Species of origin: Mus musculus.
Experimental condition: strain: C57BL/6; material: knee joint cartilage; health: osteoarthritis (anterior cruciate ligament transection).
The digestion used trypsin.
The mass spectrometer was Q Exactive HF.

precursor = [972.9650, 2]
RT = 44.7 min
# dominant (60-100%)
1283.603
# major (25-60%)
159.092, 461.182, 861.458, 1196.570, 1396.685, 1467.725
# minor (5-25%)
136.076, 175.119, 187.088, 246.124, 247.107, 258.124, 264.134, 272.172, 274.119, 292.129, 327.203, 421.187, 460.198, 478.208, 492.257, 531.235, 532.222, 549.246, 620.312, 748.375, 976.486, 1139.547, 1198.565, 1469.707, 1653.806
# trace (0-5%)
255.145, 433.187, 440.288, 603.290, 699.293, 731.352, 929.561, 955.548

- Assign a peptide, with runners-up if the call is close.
  QYWALSGYDLQQGYPR [confident, 99%]

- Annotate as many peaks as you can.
  1283.603 y11; 861.458 y7; 1396.685 y12; 1196.570 y10; 1467.725 y13; 461.182 b3-17; 159.092 imm(W); 1653.806 y14; 976.486 y8; 264.134 a2; 532.222 b4-17; 272.172 y2; 478.208 b3; 1139.547 y9; 274.119 b2-18; 292.129 b2; 531.235 b4-18; 492.257 y4; 748.375 y6; 620.312 y5; 136.076 imm(Y); 549.246 b4; 421.187 YWA internal; 175.119 y1; 258.124 WA internal; 460.198 b3-18; 255.145 y2-17; 731.352 b6-18; 603.290 y5-17

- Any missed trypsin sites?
  Count: 0.

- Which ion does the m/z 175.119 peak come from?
  Assignment for m/z 175.119: y1, i.e. the last residue (R), charge 1+.